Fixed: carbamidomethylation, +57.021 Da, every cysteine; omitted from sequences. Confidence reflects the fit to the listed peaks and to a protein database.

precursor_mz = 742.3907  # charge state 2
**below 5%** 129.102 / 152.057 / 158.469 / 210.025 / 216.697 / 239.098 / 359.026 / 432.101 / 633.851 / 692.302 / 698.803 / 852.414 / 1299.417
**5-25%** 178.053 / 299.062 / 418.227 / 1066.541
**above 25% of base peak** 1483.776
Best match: [-17.0265]-QAIRVEGDTLPSSK (60%); else something unlisted (40%)
Peak assignments: 418.23 y4, 852.41 b8, 1066.54 b10, 129.10 y1-H2O, 1483.78 prec

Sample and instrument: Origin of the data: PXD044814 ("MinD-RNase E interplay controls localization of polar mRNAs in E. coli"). The material is from Escherichia coli. The sample: strain: chi1488 (minicell-producing); material: minicells (cell poles); extract: anti-GFP pull-down of MS2-GFP-bound RNA, on-bead tryptic digest. Enzyme: trypsin. Run on Q Exactive Plus. Fragment m/z values are singly charged equivalents where a charge could be assigned, and as recorded otherwise.